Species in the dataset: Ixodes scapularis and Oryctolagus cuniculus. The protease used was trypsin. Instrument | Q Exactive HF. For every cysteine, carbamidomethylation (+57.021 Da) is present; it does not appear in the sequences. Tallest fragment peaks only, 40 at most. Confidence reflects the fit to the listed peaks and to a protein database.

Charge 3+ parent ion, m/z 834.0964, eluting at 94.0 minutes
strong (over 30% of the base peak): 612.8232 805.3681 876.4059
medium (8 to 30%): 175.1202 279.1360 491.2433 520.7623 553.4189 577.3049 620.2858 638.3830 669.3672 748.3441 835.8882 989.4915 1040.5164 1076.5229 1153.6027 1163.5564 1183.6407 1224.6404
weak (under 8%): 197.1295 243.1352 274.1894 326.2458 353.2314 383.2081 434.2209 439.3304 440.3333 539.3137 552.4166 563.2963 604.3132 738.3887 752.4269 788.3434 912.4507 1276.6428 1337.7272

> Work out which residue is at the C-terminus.
Arginine, R.

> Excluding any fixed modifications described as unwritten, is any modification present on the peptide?
Modifications to report: none.

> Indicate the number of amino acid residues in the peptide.
It contains 22 residues.

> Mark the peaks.
ion	m/z
y1	175.1202
y2	274.1894
y3	434.2209
y4	491.2433
y5	620.2858
y6	748.3441
y7	805.3681
y8	876.4059
y9	989.4915
y10	1076.5229
y11	1163.5564
y12	1276.6428
b3	353.2314
b4	539.3137
b5	638.3830
b6	752.4269
b7	912.4507
b8	1040.5164
b8(2+)	520.7623
b9	1153.6027
b9(2+)	577.3049
b10	1224.6404
b10(2+)	612.8232
b11	1337.7272
b11(2+)	669.3672
y7-17	788.3434
b10-17(2+)	604.3132
PV internal	197.1295
PVW internal	383.2081

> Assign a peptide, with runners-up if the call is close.
- RPVWVNCQLALSSLAGQEGCVR (confidence 99%)